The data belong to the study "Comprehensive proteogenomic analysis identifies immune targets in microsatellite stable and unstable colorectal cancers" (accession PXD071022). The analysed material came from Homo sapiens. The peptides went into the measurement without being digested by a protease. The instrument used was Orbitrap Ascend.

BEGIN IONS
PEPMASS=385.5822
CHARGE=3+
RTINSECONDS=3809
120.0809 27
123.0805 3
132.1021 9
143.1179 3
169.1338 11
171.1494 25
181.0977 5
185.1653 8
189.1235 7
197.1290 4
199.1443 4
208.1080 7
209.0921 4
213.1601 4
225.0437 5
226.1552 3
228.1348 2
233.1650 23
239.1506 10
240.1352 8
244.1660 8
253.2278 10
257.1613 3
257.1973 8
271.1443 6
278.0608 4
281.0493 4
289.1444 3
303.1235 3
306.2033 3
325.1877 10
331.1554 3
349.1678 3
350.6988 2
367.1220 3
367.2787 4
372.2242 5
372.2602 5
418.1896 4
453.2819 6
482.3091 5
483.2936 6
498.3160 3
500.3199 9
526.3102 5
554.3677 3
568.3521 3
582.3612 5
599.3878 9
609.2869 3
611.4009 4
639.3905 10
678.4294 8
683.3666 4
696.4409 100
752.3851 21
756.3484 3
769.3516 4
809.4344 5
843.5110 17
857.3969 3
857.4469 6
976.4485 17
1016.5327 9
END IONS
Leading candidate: VVLFPVQKPK
Assignment confidence: 99%
Alternatives: none in contention
Precursor error: +2.1 ppm | Intensity explained: 51% | Cleavages seen: 7 of 9 | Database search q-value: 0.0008 | Taxon: Homo sapiens | Residues whose order the peaks leave open: P9-K10
Explained peaks: {"Imm-F": 120.0809, "int. PV-CO": 169.1338, "a2": 171.1494, "int. VL-CO": 185.1653, "int. PV": 197.1290, "b2": 199.1443, "int. VL": 213.1601, "y2-H2O": 226.1552, "int. VQ": 228.1348, "y2": 244.1660, "int. QK": 257.1613, "int. PVQ": 325.1877, "y3": 372.2602, "int. PVQK": 453.2819, "y4-H2O": 482.3091, "y4-NH3": 483.2936, "y4": 500.3199, "y5-NH3": 582.3612, "y5": 599.3878, "y6": 696.4409, "y7": 843.5110}